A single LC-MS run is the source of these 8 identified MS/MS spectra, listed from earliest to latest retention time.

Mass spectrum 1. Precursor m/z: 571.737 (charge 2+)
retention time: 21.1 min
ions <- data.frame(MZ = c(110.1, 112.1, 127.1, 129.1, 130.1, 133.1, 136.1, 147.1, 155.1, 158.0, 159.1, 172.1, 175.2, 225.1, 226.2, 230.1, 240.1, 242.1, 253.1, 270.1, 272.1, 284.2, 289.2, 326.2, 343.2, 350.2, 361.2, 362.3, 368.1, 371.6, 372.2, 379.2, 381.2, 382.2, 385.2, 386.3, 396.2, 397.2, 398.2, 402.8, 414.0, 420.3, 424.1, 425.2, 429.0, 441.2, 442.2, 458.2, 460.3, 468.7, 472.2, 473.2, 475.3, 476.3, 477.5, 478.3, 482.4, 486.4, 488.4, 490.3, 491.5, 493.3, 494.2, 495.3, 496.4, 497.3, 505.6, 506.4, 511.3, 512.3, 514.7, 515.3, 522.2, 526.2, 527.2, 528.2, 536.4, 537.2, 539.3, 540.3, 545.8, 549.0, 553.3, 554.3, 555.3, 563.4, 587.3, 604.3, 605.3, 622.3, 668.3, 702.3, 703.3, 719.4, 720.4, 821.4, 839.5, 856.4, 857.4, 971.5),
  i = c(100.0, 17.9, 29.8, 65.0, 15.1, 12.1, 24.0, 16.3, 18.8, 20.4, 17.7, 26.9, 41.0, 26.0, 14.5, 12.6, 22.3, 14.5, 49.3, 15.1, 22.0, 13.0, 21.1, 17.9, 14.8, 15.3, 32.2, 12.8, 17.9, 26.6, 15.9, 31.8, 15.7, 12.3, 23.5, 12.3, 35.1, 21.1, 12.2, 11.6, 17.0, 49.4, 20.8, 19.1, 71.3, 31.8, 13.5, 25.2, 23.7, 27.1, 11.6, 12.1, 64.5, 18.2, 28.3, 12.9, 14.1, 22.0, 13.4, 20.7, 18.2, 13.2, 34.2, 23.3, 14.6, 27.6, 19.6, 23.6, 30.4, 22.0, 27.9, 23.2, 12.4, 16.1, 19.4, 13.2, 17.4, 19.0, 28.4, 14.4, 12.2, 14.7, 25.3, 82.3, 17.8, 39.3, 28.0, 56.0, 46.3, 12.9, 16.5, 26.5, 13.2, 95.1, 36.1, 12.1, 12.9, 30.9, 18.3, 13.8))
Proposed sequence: GNDHDEWRN
Estimated probability: 99%
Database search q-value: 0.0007
Residues the ladder does not order: G1-N2
Ion assignments: 133.1 y1, 289.2 y2, 475.3 y3, 604.3 y4, 719.4 y5, 856.4 y6, 429.0 y6(2+), 971.5 y7, 486.4 y7(2+), 172.1 b2, 539.3 b5, 668.3 b6, 458.2 y3-NH3, 587.3 y4-NH3, 702.3 y5-NH3, 155.1 b2-NH3, 270.1 b3-NH3, 522.2 b5-NH3, 110.1 imm H, 159.1 imm W, 476.3 y3 13C, 703.3 y5-NH3 13C, 720.4 y5 13C, 857.4 y6 13C

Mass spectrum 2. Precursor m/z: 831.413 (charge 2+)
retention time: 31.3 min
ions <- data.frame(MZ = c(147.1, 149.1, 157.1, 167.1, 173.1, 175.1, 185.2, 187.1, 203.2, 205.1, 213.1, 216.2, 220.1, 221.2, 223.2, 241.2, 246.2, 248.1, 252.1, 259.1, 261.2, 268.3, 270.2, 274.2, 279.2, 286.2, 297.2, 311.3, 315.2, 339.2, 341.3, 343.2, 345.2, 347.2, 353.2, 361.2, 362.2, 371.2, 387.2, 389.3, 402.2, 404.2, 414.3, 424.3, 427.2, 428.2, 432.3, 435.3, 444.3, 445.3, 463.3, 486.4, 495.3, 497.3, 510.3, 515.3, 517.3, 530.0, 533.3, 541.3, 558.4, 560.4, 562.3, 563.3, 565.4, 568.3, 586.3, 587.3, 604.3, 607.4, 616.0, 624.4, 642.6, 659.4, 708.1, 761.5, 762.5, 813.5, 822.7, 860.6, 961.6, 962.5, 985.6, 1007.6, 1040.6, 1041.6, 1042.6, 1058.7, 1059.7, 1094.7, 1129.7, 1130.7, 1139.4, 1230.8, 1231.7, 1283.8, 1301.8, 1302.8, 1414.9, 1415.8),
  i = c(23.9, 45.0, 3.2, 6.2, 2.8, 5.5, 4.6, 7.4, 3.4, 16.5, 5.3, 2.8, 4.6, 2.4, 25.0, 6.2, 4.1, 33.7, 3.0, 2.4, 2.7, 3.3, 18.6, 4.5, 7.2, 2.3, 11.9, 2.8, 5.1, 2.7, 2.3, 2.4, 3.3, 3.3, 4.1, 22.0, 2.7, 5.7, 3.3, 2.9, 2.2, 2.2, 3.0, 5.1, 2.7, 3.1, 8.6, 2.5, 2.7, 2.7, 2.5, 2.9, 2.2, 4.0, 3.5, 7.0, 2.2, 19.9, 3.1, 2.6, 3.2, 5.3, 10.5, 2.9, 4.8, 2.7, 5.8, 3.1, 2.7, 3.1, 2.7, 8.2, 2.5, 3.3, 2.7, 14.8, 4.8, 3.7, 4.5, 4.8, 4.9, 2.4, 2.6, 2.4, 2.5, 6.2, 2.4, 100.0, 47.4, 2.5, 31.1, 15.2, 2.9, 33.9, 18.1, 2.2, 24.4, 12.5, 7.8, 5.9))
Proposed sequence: SC(cam)LATAPTVHNYATR
Estimated probability: 99%
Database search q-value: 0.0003
Residues the ladder does not order: S1-C2, A13-T14
Ion assignments: 175.1 y1, 347.2 y3, 510.3 y4, 624.4 y5, 761.5 y6, 860.6 y7, 961.6 y8, 1058.7 y9, 530.0 y9(2+), 1129.7 y10, 565.4 y10(2+), 1230.8 y11, 1301.8 y12, 1414.9 y13, 248.1 b2, 361.2 b3, 432.3 b4, 533.3 b5, 604.3 b6, 1040.6 y9-H2O, 1041.6 y9-NH3, 1283.8 y12-H2O, 343.2 b3-H2O, 414.3 b4-H2O, 515.3 b5-H2O, 586.3 b6-H2O, 220.1 a2, 404.2 a4, 362.2 b3 13C, 762.5 y6 13C, 962.5 y8 13C, 1042.6 y9-NH3 13C, 1059.7 y9 13C, 1130.7 y10 13C, 1231.7 y11 13C, 1302.8 y12 13C, 1415.8 y13 13C

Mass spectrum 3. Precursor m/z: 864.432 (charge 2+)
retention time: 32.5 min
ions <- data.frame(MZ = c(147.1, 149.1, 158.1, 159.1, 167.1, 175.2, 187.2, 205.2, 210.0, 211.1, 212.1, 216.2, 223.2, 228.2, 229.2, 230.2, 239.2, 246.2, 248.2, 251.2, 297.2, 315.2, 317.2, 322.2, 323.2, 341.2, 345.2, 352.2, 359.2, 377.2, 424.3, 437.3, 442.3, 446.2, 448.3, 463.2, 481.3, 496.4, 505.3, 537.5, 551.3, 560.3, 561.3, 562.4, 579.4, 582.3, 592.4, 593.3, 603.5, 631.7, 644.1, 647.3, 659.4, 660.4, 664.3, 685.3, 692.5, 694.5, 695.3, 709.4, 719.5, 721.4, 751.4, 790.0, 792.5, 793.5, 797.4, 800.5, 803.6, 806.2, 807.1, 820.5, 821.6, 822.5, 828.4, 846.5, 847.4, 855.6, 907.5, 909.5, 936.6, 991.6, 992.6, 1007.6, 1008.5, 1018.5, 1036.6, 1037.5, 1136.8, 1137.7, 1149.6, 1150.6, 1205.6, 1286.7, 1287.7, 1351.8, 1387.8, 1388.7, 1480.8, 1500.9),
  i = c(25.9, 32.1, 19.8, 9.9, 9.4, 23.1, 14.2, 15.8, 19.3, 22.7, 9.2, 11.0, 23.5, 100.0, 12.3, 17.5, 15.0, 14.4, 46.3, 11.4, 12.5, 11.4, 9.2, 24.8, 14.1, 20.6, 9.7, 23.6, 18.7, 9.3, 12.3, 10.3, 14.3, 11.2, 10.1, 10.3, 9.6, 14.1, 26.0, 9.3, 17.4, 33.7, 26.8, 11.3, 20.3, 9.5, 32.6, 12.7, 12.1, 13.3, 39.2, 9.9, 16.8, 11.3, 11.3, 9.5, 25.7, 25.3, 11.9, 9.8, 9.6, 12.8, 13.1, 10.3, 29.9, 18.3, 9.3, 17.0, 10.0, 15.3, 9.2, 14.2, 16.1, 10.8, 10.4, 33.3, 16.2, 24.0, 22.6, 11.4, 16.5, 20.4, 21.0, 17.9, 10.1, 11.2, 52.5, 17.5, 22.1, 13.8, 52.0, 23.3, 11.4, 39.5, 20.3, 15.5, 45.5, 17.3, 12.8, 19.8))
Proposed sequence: VQITHLEDAESGAETK
Estimated probability: 99%
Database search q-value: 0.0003
Residues the ladder does not order: V1-Q2
Ion assignments: 147.1 y1, 248.2 y2, 377.2 y3, 448.3 y4, 505.3 y5, 592.4 y6, 721.4 y7, 792.5 y8, 907.5 y9, 1036.6 y10, 1149.6 y11, 1286.7 y12, 644.1 y12(2+), 1387.8 y13, 694.5 y13(2+), 1500.9 y14, 228.2 b2, 341.2 b3, 442.3 b4, 579.4 b5, 692.5 b6, 821.6 b7, 936.6 b8, 1007.6 b9, 1351.8 b13, 1480.8 b14, 1018.5 y10-H2O, 211.1 b2-NH3, 424.3 b4-H2O, 803.6 b7-H2O, 1205.6 b11-H2O, 551.3 a5, 855.6 prec-H2O(2+), 593.3 y6 13C, 793.5 y8 13C, 822.5 b7 13C, 1008.5 b9 13C, 1037.5 y10 13C, 1150.6 y11 13C, 1287.7 y12 13C, 1388.7 y13 13C

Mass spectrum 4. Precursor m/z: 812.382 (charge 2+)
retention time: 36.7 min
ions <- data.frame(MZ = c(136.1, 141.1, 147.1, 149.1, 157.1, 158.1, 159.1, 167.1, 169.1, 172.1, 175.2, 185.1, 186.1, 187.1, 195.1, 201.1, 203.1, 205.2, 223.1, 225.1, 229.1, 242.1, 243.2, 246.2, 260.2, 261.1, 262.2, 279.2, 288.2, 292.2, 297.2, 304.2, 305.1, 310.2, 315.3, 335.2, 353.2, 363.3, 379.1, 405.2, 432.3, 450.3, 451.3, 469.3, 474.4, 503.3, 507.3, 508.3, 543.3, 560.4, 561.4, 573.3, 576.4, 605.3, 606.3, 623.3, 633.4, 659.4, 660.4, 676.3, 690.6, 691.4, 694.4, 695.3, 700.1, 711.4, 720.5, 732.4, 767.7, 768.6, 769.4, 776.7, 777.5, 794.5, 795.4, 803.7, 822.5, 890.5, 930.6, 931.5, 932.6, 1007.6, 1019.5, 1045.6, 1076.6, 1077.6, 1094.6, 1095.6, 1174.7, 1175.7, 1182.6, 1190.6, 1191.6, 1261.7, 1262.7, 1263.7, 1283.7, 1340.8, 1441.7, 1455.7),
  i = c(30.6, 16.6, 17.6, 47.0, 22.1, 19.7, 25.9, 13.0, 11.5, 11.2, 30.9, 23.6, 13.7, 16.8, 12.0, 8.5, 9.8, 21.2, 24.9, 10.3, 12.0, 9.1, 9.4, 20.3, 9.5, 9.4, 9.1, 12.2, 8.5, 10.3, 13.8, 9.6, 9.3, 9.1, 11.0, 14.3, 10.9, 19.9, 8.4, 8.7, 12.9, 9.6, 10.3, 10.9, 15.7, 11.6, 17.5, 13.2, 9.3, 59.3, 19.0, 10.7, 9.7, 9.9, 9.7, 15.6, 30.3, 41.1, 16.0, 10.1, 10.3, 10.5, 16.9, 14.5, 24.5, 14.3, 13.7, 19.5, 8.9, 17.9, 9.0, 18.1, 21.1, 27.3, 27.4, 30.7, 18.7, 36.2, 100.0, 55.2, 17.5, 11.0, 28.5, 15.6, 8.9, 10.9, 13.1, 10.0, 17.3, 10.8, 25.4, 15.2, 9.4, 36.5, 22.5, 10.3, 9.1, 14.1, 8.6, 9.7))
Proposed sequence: APGHSEDPLNVGSMGR
Estimated probability: 99%
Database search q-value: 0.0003
Residues the ladder does not order: A1-P2, S5-E6, P8-L9, N10-V11, G12-G15
Ion assignments: 175.2 y1, 507.3 y5, 720.5 y7, 930.6 y9, 1045.6 y10, 1261.7 y12, 700.1 y13(2+), 1455.7 y14, 169.1 b2, 694.4 b7, 676.3 b7-H2O, 141.1 a2, 335.2 a4, 363.3 y3 or b4, 432.3 b5-H2O or y4-H2O, 450.3 y4 or b5, 1174.7 y11 or b12, 803.7 prec-H2O(2+), 931.5 y9 13C, 1262.7 y12 13C

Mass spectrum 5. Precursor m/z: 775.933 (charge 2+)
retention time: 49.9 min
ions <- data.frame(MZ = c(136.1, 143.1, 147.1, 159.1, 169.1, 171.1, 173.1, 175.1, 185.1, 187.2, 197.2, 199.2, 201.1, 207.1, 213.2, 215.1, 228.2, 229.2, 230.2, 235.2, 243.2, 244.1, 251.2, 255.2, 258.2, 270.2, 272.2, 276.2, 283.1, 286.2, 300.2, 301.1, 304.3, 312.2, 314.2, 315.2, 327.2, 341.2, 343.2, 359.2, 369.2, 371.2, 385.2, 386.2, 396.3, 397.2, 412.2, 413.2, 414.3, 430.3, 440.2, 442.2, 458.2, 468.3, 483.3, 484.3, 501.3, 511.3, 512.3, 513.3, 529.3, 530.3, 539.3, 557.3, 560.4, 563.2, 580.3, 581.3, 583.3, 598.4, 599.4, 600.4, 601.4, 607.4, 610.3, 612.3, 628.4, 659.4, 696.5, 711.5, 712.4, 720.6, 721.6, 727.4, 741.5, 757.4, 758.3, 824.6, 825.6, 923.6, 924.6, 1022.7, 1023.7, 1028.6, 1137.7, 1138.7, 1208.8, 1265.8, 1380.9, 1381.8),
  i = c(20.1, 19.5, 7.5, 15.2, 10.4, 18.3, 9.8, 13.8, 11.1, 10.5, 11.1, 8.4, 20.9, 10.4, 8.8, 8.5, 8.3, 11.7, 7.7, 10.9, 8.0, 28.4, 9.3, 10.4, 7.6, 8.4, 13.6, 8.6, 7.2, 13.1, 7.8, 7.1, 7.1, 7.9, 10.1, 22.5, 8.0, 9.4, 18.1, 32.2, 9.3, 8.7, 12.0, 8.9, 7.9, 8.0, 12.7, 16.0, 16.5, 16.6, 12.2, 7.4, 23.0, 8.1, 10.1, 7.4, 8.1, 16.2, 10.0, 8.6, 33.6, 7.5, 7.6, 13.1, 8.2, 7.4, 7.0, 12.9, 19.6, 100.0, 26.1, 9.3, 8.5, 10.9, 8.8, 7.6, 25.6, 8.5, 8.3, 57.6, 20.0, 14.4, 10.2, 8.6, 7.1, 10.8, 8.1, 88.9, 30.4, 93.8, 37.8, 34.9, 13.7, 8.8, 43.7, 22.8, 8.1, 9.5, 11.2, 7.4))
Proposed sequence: AVDGADVVIIPAGTPR
Estimated probability: 99%
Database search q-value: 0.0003
Residues the ladder does not order: A1-V2, G13-T14
Ion assignments: 175.1 y1, 272.2 y2, 430.3 y4, 501.3 y5, 598.4 y6, 711.5 y7, 824.6 y8, 923.6 y9, 1022.7 y10, 1137.7 y11, 1208.8 y12, 1265.8 y13, 1380.9 y14, 171.1 b2, 286.2 b3, 343.2 b4, 414.3 b5, 529.3 b6, 628.4 b7, 727.4 b8, 255.2 y2-NH3, 413.2 y4-NH3, 580.3 y6-H2O, 581.3 y6-NH3, 396.3 b5-H2O, 511.3 b6-H2O, 610.3 b7-H2O, 143.1 a2, 258.2 a3, 315.2 a4, 530.3 b6 13C, 599.4 y6 13C, 712.4 y7 13C, 825.6 y8 13C, 924.6 y9 13C, 1023.7 y10 13C, 1138.7 y11 13C, 1381.8 y14 13C

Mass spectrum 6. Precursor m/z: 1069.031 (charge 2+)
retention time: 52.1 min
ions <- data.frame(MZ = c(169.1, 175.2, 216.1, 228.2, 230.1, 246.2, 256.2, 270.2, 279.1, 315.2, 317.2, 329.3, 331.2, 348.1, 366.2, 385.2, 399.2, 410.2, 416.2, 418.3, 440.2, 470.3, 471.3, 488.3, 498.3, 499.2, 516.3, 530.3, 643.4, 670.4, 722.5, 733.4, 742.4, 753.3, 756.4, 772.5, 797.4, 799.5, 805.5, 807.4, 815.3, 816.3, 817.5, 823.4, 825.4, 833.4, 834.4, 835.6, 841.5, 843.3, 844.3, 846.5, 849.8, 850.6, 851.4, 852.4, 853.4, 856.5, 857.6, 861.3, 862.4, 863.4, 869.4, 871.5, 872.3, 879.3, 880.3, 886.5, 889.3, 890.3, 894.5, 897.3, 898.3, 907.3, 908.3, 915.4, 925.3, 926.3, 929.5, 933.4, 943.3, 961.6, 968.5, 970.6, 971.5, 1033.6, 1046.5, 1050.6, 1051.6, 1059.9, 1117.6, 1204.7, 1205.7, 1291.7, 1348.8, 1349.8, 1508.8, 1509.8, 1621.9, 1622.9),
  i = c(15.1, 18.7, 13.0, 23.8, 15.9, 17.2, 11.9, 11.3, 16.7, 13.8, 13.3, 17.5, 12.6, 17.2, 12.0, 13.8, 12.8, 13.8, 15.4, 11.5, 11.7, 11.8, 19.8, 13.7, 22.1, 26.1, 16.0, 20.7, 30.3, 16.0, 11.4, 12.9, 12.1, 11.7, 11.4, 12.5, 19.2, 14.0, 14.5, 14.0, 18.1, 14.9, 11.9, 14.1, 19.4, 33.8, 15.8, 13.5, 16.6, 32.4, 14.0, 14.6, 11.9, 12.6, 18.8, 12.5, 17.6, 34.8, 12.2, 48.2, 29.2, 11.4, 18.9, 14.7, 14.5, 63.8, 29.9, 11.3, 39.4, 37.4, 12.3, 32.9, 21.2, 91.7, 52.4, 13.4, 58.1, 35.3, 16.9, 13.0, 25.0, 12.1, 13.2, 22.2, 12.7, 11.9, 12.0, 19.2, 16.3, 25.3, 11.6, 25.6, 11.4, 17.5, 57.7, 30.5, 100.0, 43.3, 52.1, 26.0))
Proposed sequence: SNTGGVIC(cam)GSSFNGGVLNVAAR
Estimated probability: 99%
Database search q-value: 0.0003
Residues the ladder does not order: S1-G4
Ion assignments: 175.2 y1, 246.2 y2, 317.2 y3, 416.2 y4, 530.3 y5, 643.4 y6, 742.4 y7, 799.5 y8, 856.5 y9, 970.6 y10, 1117.6 y11, 1204.7 y12, 1291.7 y13, 1348.8 y14, 1508.8 y15, 1621.9 y16, 861.3 y17(2+), 889.3 y18(2+), 516.3 b6, 846.5 b9, 933.4 b10, 228.2 y2-H2O, 399.2 b5-H2O, 498.3 b6-H2O, 499.2 b6-NH3, 772.5 b8-NH3, 915.4 b10-H2O, 488.3 a6, 857.6 y9 13C, 971.5 y10 13C, 1205.7 y12 13C, 1349.8 y14 13C, 1509.8 y15 13C, 1622.9 y16 13C

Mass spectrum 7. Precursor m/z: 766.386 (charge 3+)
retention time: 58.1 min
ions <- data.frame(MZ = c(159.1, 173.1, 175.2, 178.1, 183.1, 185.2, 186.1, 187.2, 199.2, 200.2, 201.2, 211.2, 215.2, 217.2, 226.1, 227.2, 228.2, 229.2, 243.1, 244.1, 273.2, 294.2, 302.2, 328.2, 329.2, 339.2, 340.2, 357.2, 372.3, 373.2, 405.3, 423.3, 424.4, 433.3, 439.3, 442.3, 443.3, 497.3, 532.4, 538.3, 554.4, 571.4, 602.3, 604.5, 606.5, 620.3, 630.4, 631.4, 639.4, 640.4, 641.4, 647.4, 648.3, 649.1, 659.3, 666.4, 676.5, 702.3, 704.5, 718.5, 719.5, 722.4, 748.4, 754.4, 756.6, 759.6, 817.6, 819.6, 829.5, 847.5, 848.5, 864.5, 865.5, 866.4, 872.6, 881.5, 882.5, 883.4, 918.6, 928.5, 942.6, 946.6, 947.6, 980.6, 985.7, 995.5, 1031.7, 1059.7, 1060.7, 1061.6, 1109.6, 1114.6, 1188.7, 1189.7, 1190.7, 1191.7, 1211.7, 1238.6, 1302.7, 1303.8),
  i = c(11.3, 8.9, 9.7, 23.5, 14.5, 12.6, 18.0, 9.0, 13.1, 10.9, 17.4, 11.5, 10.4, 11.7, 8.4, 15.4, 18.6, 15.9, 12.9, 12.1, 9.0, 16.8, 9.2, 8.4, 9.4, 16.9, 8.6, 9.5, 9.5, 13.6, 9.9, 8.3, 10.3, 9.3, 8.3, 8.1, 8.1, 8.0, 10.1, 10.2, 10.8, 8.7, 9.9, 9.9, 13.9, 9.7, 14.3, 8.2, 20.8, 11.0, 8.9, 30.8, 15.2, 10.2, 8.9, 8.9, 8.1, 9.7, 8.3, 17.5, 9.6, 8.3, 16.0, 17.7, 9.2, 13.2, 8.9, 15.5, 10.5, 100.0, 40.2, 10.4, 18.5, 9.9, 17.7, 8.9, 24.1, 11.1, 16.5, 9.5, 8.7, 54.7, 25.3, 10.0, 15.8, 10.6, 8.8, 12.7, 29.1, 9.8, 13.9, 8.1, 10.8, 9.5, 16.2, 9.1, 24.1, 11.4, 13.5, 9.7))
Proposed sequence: RYIVDAEVLENIQDTDEFK
Estimated probability: 99%
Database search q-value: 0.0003
Residues the ladder does not order: R1-I3, F18-K19
Ion assignments: 294.2 y2, 423.3 y3, 538.3 y4, 639.4 y5, 754.4 y6, 882.5 y7, 995.5 y8, 1109.6 y9, 1238.6 y10, 676.5 y11(2+), 433.3 b3, 217.2 b3(2+), 532.4 b4, 647.4 b5, 718.5 b6, 847.5 b7, 424.4 b7(2+), 946.6 b8, 1059.7 b9, 1188.7 b10, 1302.7 b11, 865.5 y7-NH3, 302.2 b2-H2O, 630.4 b5-NH3, 829.5 b7-H2O, 928.5 b8-H2O, 918.6 a8, 405.3 y3-H2O or a3, 640.4 y5 13C, 648.3 b5 13C, 719.5 b6 13C, 848.5 b7 13C, 866.4 y7-NH3 13C, 947.6 b8 13C, 1189.7 b10 13C, 1303.8 b11 13C

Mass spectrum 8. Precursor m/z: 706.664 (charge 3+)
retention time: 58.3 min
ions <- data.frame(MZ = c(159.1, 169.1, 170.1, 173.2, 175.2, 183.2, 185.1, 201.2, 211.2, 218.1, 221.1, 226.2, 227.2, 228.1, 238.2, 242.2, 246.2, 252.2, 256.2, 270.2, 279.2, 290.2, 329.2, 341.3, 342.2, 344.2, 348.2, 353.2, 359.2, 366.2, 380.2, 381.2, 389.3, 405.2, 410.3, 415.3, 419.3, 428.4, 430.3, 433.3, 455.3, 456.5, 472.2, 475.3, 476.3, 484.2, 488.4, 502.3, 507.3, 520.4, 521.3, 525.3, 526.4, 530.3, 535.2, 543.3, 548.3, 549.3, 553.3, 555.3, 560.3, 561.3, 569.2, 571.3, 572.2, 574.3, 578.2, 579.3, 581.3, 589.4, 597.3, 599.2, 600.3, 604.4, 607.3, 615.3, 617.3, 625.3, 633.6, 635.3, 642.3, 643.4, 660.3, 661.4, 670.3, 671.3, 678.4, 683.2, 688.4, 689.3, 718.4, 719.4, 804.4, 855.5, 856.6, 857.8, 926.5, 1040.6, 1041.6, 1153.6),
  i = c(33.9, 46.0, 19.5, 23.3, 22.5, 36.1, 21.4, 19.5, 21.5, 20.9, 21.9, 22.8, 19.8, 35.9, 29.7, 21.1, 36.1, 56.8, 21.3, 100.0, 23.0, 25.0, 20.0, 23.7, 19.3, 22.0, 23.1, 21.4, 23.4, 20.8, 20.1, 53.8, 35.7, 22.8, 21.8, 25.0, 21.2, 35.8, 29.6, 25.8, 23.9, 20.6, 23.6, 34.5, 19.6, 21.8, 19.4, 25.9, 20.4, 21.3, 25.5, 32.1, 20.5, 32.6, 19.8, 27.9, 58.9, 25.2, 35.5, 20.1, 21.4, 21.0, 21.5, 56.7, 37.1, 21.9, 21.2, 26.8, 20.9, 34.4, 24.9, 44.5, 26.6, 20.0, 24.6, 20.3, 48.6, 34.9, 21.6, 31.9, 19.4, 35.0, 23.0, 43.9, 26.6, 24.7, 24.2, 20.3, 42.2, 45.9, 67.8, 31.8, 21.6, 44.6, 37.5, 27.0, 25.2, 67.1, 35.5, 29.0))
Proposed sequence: YGC(cam)LQDDLINAHGWWNR
Estimated probability: 99%
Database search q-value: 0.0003
Residues the ladder does not order: Y1-G2, L4-L8, W15-N16
Ion assignments: 175.2 y1, 475.3 y3, 238.2 y3(2+), 661.4 y4, 718.4 y5, 855.5 y6, 428.4 y6(2+), 926.5 y7, 1040.6 y8, 1153.6 y9, 221.1 b2, 381.2 b3, 643.4 y4-H2O, 353.2 a3, 159.1 imm W, 719.4 y5 13C, 1041.6 y8 13C

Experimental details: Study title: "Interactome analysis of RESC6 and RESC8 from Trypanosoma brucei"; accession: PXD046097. Material from Trypanosoma brucei was analysed. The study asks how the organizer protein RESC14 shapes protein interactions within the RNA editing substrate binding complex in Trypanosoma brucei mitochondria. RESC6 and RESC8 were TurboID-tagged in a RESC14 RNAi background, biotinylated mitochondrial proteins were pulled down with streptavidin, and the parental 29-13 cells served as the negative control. Conditions of this sample: strain: procyclic form 29-13; material: mitochondrial extract; extract: streptavidin pulldown of biotinylated proteins; genotype: RESC6-TurboID, RESC14 RNAi. Proteolysis: trypsin. The instrument was Orbitrap Fusion Lumos, and the fragmentation method was HCD. Fragments were measured at unit resolution, so match them within 0.5 m/z.